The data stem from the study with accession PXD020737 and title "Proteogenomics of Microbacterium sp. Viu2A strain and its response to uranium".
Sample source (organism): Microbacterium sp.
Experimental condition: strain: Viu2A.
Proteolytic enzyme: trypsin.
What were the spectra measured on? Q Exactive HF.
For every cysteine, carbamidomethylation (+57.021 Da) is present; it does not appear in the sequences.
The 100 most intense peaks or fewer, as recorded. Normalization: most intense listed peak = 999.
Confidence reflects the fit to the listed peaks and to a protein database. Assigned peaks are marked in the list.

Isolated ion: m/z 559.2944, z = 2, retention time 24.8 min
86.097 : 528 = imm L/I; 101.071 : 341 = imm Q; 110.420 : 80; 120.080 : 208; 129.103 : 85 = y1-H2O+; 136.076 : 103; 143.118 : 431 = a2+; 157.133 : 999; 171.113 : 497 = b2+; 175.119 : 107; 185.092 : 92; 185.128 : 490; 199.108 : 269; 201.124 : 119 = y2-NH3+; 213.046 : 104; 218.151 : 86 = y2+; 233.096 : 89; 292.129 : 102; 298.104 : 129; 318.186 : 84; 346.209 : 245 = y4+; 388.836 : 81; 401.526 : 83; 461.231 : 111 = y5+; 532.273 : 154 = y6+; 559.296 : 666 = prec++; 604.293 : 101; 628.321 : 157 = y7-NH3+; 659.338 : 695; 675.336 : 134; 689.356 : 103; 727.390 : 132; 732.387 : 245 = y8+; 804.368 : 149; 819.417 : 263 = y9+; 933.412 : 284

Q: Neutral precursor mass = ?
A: First m/z − 1.00728, then × 2: 1116.574 Da.

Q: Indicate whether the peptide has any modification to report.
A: No, none.

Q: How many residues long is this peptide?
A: A total of 12 residues.

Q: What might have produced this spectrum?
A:
1) AVQSSLADAGAK	very strong, 99%

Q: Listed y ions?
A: y2, y4, y5, y6, y8 and y9.

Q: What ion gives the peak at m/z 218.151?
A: That peak, m/z 218.151, is y2+: the last 2 residues (AK), charge 1+.

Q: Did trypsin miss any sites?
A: It has none.